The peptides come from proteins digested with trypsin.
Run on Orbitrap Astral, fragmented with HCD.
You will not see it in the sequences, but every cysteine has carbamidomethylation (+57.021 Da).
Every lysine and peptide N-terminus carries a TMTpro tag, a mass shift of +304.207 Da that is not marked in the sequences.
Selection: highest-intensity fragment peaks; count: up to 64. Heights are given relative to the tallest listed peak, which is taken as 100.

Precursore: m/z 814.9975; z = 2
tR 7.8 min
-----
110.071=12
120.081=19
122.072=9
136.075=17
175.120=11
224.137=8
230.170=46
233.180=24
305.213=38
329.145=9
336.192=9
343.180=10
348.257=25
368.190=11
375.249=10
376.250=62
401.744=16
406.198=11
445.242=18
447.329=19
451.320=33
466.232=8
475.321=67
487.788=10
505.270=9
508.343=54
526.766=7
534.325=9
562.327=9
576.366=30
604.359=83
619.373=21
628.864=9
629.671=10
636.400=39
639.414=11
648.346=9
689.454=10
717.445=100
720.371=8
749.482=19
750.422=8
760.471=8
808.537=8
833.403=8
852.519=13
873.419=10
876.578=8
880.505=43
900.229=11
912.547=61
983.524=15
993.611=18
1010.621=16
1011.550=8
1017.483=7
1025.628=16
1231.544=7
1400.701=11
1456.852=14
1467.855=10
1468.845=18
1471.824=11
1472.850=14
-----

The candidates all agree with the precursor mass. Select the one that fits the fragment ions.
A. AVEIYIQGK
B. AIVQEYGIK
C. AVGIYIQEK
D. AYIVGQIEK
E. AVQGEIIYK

A

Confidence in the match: 0.99
Labelled peaks: 717.45 (b4), 604.36 (b3), 475.32 (b2), 376.25 (b1), 912.55 (y5), 508.34 (y2), 880.51 (b5), 636.40 (y3), 305.21 (tag ion), 451.32 (y1), 576.37 (a3), 348.26 (a1), 619.37 (y3-NH3), 447.33 (a2), 749.48 (y4), 993.61 (b6), 136.08 (imm(Y)), 1025.63 (y6), 852.52 (a5), 406.20 (internal EIY), 689.45 (a4), 375.25 (y4^2+)